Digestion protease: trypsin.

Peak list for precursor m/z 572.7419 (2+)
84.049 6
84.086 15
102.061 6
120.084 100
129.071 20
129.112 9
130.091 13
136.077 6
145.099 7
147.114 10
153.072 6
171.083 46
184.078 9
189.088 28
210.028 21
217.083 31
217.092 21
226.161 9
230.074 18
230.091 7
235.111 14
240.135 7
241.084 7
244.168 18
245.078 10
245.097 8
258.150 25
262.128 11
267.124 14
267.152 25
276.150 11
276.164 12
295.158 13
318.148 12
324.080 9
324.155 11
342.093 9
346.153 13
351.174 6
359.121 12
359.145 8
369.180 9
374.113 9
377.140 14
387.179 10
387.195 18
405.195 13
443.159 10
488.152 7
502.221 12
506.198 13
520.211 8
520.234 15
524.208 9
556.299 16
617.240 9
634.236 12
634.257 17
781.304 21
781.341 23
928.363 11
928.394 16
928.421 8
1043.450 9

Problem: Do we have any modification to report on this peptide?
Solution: No modifications to list.

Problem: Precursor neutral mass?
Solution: 1143.469 Da. Working: subtract the proton mass 1.00728 from the m/z, then multiply by 2.

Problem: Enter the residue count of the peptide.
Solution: Residue count: 9.

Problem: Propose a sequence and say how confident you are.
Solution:
* TDFFNDEEK (99%)

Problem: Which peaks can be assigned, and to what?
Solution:
Imm-F: 120.08
y1: 147.11
a2: 189.09
b2: 217.08
y2-H2O: 258.15
int. NDE: 359.12
y3-H2O: 387.20
y3: 405.20
y4-H2O: 502.22
y4: 520.23
y5-NH3: 617.24
y5: 634.26
y6: 781.34
y7: 928.39
y8: 1043.45

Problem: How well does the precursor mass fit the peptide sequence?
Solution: Theoretical m/z 572.7433; mass error -2.4 ppm.

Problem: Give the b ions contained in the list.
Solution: b2.

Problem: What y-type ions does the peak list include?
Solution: y1, y3, y4, y5, y6, y7 and y8.